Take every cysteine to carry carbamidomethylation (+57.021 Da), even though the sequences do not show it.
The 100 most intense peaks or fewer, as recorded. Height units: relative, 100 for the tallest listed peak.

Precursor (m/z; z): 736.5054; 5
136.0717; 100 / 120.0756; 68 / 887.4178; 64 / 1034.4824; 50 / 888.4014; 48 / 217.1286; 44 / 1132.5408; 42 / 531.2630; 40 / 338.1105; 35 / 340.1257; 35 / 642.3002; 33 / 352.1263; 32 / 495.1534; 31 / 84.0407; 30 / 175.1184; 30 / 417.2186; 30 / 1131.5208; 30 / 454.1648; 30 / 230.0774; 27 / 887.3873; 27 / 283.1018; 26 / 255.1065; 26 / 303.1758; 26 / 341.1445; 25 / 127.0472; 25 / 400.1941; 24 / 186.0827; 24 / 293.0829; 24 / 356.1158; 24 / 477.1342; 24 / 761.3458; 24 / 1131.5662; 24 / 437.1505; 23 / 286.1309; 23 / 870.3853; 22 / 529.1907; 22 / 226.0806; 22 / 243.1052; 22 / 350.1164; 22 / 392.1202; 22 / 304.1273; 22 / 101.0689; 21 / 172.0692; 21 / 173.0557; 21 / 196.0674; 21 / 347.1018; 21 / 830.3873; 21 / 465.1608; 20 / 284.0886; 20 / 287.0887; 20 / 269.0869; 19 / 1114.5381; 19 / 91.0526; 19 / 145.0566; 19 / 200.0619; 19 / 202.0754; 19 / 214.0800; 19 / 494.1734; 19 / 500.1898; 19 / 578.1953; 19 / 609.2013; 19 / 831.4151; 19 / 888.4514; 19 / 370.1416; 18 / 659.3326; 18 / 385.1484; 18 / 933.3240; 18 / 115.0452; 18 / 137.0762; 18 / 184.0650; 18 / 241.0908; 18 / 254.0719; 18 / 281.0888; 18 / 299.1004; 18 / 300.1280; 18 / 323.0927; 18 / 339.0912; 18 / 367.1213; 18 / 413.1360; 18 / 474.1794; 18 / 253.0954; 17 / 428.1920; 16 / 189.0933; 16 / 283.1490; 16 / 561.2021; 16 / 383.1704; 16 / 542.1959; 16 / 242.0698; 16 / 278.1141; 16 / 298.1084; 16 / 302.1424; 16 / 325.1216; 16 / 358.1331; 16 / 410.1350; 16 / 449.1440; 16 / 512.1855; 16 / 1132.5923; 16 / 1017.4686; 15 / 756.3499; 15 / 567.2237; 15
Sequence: N(+0.98)GGGSGSGGYNEGNSGGGQYFGGGQNDNPFGGNQNNQR [likely, 75%]
Peaks accounted for: b2 = 173.0557, y1 = 175.1184, b3 = 230.0774, b4-H2O = 269.0869, internal-GGY = 278.1141, internal-GQN = 300.1280, y2 = 303.1758, b5-H2O = 356.1158, internal-QND = 358.1331, y3-NH3 = 400.1941, b6-H2O = 413.1360, y3 = 417.2186, y4 = 531.2630, y5-NH3 = 642.3002, y5 = 659.3326, y6-NH3 = 756.3499, y7 = 830.3873, y8-NH3 = 870.3853, y17^2 = 887.3873, y8 = 887.4178, y9-NH3 = 1017.4686, y9 = 1034.4824, y10 = 1131.5208

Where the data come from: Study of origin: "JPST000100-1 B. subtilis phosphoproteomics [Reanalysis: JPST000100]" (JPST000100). Sample origin: Bacillus subtilis. Experimental condition: extract: phosphopeptide enrichment. Proteolysis: trypsin. What were the spectra measured on? TripleTOF 5600.